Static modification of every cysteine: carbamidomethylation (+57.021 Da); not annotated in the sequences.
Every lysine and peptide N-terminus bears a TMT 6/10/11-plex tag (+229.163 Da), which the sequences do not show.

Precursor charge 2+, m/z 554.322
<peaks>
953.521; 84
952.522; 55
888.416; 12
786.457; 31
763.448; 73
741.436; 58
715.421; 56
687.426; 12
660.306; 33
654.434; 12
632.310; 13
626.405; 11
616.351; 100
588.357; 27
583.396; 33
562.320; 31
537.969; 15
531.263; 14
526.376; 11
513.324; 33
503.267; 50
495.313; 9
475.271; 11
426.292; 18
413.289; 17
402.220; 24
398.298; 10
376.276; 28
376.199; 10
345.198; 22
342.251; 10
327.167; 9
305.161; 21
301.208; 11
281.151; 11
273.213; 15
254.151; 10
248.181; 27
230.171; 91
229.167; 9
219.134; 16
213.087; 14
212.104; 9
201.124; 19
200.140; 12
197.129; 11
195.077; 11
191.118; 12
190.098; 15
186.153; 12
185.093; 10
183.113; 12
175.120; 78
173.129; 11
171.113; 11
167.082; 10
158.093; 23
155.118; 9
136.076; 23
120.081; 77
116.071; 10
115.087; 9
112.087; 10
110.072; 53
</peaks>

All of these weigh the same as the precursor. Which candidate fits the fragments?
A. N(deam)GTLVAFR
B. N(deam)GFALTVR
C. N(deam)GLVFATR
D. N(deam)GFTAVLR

A = N(deam)GTLVAFR. Ion types: b and y; matched: 8 for A, 4 for B, 4 for C and 4 for D.

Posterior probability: 0.99
Peak assignments:
112.09: imm. R-NH3
120.08: imm. F
158.09: y1-NH3
175.12: y1
230.17: whole tag
305.16: y2-NH3
345.20: b1
376.20: y3-NH3
402.22: b2
475.27: a3
503.27: b3
588.36: y5-NH3
616.35: b4
687.43: a5
715.42: b5
763.45: y7
786.46: b6